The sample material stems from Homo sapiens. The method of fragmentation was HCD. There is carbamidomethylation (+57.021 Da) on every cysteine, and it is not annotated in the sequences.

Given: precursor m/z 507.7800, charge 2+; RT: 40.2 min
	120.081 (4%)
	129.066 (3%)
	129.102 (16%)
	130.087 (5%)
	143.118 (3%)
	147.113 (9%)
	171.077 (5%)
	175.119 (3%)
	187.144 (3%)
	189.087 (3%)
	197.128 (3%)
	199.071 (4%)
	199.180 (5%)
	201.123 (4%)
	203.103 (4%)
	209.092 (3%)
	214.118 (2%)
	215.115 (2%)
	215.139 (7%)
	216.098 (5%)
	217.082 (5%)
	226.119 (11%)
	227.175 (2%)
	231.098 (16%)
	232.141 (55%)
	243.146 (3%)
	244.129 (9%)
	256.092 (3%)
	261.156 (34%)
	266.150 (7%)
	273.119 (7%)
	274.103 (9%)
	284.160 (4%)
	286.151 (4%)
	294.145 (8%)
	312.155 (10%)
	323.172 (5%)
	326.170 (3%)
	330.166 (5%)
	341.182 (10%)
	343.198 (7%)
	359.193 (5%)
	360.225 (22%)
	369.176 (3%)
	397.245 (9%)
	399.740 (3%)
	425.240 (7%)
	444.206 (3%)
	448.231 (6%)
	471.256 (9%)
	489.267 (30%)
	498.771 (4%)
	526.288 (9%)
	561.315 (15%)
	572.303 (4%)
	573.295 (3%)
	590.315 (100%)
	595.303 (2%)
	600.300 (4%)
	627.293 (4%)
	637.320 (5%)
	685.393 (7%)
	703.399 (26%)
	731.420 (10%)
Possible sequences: {"(-17.03)-QSLLTEVNK": "99%"}
PTMs: cyclisation to pyroglutamate on the N-terminus
Calculated monoisotopic mass: 1013.5393 Da
Mass error: +6.0 ppm
Explained intensity: 67%
Stretches of unproven order: Q1-S2
Ions assigned:
	120.081 (4%) none
	129.066 (3%) none
	129.102 (16%) y(1)-H2O
	130.087 (5%) y(1)-NH3
	143.118 (3%) none
	147.113 (9%) y(1)
	171.077 (5%) a(2)
	175.119 (3%) none
	187.144 (3%) internal LT-CO
	189.087 (3%) none
	197.128 (3%) internal LT-H2O
	199.071 (4%) b(2)
	199.180 (5%) internal LL-CO
	201.123 (4%) internal SL
	203.103 (4%) internal TE-CO
	209.092 (3%) none
	214.118 (2%) internal VN
	215.115 (2%) none
	215.139 (7%) internal LT
	216.098 (5%) none
	217.082 (5%) none
	226.119 (11%) none
	227.175 (2%) internal LL
	231.098 (16%) internal TE
	232.141 (55%) none
	243.146 (3%) y(2)-H2O
	244.129 (9%) y(2)-NH3
	256.092 (3%) none
	261.156 (34%) y(2)
	266.150 (7%) none
	273.119 (7%) none
	274.103 (9%) none
	284.160 (4%) a(3)
	286.151 (4%) none
	294.145 (8%) b(3)-H2O
	312.155 (10%) b(3)
	323.172 (5%) none
	326.170 (3%) none
	330.166 (5%) internal TEV
	341.182 (10%) none
	343.198 (7%) y(3)-NH3
	359.193 (5%) none
	360.225 (22%) y(3)
	369.176 (3%) none
	397.245 (9%) a(4)
	399.740 (3%) y(7)-H2O++
	425.240 (7%) b(4)
	444.206 (3%) internal TEVN
	448.231 (6%) none
	471.256 (9%) y(4)-H2O
	489.267 (30%) y(4)
	498.771 (4%) precursor-H2O++
	526.288 (9%) b(5)
	561.315 (15%) none
	572.303 (4%) y(5)-H2O
	573.295 (3%) none
	590.315 (100%) y(5)
	595.303 (2%) none
	600.300 (4%) none
	627.293 (4%) none
	637.320 (5%) b(6)-H2O
	685.393 (7%) y(6)-H2O
	703.399 (26%) y(6)
	731.420 (10%) none